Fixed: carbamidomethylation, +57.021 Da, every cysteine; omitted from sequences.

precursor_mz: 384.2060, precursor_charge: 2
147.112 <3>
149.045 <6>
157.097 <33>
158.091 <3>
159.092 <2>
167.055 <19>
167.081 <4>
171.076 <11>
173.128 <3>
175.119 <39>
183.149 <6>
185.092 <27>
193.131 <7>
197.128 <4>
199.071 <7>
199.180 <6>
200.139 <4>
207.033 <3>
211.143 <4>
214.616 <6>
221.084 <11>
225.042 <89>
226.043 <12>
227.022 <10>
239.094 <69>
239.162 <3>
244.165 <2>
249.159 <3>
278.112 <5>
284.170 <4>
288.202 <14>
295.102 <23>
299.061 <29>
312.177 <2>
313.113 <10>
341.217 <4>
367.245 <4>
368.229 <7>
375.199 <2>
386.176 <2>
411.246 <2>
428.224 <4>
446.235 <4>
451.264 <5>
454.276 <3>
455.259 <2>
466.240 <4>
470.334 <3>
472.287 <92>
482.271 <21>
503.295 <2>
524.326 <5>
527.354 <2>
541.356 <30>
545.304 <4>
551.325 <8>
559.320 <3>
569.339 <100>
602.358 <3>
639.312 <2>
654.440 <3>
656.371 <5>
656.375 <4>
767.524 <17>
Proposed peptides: {"(-17.03)-QSPSPLR": 0.98}
PTMs: cyclisation to pyroglutamate on the N-terminus; Calculated monoisotopic mass: 766.3974 Da; Precursor error: +0.1 ppm; Bonds covered: 5 of 6
Labelled peaks: 158.09 y1-NH3, 171.08 a2, 175.12 y1, 199.07 b2, 278.11 b3-H2O, 288.20 y2, 367.25 y3-H2O, 368.23 y3-NH3, 375.20 p-H2O(2+), 454.28 y4-H2O, 455.26 y4-NH3, 472.29 y4, 551.33 y5-H2O, 569.34 y5, 656.37 y6

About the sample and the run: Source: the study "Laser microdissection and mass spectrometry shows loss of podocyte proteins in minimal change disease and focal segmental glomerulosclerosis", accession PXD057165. Material from Homo sapiens was analysed. Observational proteomic study comparing podocyte proteins in laser-microdissected glomeruli from kidney biopsies of adults with minimal change disease and primary focal segmental glomerulosclerosis against membranous nephropathy (proteinuric control) and time-zero kidney transplant biopsies (nonproteinuric control). Each case was processed and analysed separately by label-free LC-MS/MS. Recorded for this sample: material: kidney glomeruli (laser-microdissected, FFPE biopsy); clinical group: membranous nephropathy. The sample was digested using trypsin. Note that the instrument was Q Exactive.